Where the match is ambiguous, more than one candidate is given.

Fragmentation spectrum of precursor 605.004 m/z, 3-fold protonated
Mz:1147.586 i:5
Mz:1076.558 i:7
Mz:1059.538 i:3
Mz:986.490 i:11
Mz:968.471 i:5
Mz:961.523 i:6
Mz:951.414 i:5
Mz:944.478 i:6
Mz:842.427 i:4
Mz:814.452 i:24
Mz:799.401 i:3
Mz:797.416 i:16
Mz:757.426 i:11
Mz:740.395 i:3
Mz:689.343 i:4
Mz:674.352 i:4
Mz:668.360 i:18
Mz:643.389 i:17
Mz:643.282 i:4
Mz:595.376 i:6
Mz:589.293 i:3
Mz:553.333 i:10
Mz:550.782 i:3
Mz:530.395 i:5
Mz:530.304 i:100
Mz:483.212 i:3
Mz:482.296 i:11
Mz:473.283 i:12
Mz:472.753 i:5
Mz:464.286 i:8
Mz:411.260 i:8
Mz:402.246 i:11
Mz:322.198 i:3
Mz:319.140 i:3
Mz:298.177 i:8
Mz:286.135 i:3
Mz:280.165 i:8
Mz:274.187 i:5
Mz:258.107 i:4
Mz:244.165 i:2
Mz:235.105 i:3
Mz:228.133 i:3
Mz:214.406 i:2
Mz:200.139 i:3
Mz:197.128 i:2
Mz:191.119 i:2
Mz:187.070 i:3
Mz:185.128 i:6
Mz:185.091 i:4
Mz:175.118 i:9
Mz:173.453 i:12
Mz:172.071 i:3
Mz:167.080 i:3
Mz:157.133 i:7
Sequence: LAPSILAADFGNLGAQVR [almost certain]
Share of listed intensity explained: 76%
Backbone bonds with an ion: 14 of 17
From protein: Ribulose-phosphate 3-epimerase (rpe, A0ABV1DHC6)
Residues: 5-22
Precursor neutral mass: 1811.990 Da
Ion assignments:
ion	m/z
a2	157.133
internal PS-H2O	167.080
internal GN	172.071
y1	175.118
internal PS	185.091
b2	185.128
internal AD	187.070
internal NL-CO	200.139
internal NL	228.133
internal AAD	258.107
y2	274.187
internal PSI-H2O	280.165
internal PSI	298.177
internal FGN	319.140
y6(2+)	322.198
y3	402.246
internal PSIL	411.260
b5-H2O	464.286
y9-NH3(2+)	472.753
y4	473.283
b5	482.296
y5	530.304
internal PSILAA	553.333
b6	595.376
y6	643.389
y7-NH3	740.395
y7	757.426
y8-NH3	797.416
y8	814.452
y9	961.523
y10	1076.558
y11	1147.586

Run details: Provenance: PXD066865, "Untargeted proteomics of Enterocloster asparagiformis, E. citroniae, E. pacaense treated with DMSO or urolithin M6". Recorded for this sample: material: cell lysate; treatment: vehicle (DMSO); time: 4 h. The proteins were cleaved with trypsin. MS instrument: Orbitrap Fusion.